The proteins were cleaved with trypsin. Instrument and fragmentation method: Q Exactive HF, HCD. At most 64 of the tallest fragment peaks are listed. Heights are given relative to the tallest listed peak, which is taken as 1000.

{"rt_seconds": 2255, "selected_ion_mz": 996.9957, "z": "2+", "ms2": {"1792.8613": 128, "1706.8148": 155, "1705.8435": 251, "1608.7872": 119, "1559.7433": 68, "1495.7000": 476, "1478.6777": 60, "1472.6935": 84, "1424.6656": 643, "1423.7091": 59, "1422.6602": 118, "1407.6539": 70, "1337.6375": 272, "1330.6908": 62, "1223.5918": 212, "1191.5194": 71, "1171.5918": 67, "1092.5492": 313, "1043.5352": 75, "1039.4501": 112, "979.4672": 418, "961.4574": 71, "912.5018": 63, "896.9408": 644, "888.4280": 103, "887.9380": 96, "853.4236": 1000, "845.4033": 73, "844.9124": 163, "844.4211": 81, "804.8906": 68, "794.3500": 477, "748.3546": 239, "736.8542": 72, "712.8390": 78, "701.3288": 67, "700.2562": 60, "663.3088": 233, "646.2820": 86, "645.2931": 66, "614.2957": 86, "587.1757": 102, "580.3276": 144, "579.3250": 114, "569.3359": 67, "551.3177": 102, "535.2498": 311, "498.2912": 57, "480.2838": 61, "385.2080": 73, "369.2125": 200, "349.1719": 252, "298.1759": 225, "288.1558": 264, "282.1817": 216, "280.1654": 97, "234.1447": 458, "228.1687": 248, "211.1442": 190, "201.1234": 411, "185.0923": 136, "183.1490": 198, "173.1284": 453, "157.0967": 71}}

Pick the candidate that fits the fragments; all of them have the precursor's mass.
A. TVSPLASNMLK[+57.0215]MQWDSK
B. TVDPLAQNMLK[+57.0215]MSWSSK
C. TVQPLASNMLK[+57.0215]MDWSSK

Choice A (TVSPLASNMLK[+57.0215]MQWDSK). Compare the matched b and y ions: 24 for A, 4 for B and 4 for C.

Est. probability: 0.90
Interpreted peaks:
y14^2 853.4236
y15^2 896.9408
y11 1424.6656
y6 794.3500
y12 1495.7000
y2 234.1447
a2 173.1284
y7 979.4672
b2 201.1234
y8 1092.5492
y4 535.2498
y10 1337.6375
b3 288.1558
y3 349.1719
y14 1705.8435
y12^2 748.3546
y5 663.3088
int(SPL) 298.1759
int(PLA) 282.1817
y9 1223.5918
int(SPLA) 369.2125
int(PL-CO) 183.1490
int(PL) 211.1442
y14-NH3^2 844.9124
int(SP) 185.0923
y15 1792.8613
y13 1608.7872
y15-NH3^2 888.4280
b6-H2O 551.3177
int(SPL-H2O) 280.1654
y15-H2O^2 887.9380
int(PLASNM) 614.2957
y5-NH3 646.2820
y14-H2O^2 844.4211
y11^2 712.8390
b4 385.2080
int(SP-CO) 157.0967
y7-H2O 961.4574
y13^2 804.8906
y5-H2O 645.2931
b12 1330.6908
b5-H2O 480.2838
y12-NH3 1478.6777
b5 498.2912